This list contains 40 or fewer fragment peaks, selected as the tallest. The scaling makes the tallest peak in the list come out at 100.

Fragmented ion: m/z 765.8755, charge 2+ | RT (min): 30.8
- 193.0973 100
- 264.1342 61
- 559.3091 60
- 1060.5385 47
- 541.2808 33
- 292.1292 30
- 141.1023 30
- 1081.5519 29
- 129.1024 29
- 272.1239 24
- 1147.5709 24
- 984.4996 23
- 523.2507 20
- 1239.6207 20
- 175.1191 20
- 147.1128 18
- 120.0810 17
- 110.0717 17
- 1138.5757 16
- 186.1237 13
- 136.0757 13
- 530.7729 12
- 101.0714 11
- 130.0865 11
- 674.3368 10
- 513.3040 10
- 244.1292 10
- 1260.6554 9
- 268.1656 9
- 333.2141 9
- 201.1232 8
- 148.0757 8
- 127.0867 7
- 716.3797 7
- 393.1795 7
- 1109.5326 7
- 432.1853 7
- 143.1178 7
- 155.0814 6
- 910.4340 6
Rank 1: (+57.02)-YATGPPNVDPESVK [0.65] or something else [0.35]
Precursor neutral mass: 1529.736 Da
Interpreted peaks: 193.0973 = a1; 264.1342 = a2; 559.3091 = y5; 541.2808 = y10++; 292.1292 = b2; 1081.5519 = y10; 129.1024 = y1-H2O; 984.4996 = y9; 523.2507 = int PPNVD; 1239.6207 = y12; 147.1128 = y1; 1138.5757 = y11; 136.0757 = immonium Y; 130.0865 = y1-NH3; 674.3368 = y6; 333.2141 = y3; 127.0867 = int GP-CO; 393.1795 = b3; 432.1853 = b4-H2O; 155.0814 = int GP

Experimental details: Organisms in this study: Homo sapiens and Mus musculus. Sample conditions: strain: 4T1 (breast cancer cell line); material: exosomes from cell culture supernatant; extract: sequential ultracentrifugation, tryptic digest. The protease used was trypsin. The fragments were produced by HCD.